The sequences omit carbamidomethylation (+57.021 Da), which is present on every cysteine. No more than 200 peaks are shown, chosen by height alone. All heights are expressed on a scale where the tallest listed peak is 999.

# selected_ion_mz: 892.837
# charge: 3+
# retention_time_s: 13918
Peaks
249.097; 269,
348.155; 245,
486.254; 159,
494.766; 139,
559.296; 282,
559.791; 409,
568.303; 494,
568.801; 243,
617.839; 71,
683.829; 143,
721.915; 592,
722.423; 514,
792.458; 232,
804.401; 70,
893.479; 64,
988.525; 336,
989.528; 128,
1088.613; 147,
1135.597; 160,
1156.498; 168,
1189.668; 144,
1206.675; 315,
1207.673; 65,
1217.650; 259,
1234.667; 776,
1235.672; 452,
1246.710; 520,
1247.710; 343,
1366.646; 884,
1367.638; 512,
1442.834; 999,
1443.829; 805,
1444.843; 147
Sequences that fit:
  QHPGRLDAIFVPVGGGGLIAGIAAYVK	60%
Fragment ions: y16 = 1442.834, y16 isotope = 1443.829, b11 = 1234.667, y16²⁺ = 721.915, y14 = 1246.710, y16²⁺ isotope = 722.423, b10²⁺ = 568.303, b11 isotope = 1235.672, b10-NH3²⁺ = 559.791, y14 isotope = 1247.710, b9 = 988.525, a11 = 1206.675, b10-H2O²⁺ = 559.296, b2-NH3 = 249.097, b11-NH3 = 1217.650, b10²⁺ isotope = 568.801, y8 = 792.458, b10 = 1135.597, b9-NH3²⁺ = 486.254, y16 2nd isotope = 1444.843, y13 = 1189.668, b9²⁺ = 494.766, b9 isotope = 989.528, b11²⁺ = 617.839, b7 = 804.401, a11 isotope = 1207.673

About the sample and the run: The sample under study is from Pseudomonas putida KT2440. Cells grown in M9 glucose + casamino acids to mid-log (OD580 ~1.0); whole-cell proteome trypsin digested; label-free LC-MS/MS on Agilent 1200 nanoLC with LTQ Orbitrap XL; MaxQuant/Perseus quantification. The sample: strain: PaW85 (KT2440 isogenic); material: whole cells; genotype: wild type; medium: M9 glucose + casamino acids; time: mid-log phase. Proteins were digested with trypsin. Mass spectrometer used: LTQ Orbitrap XL.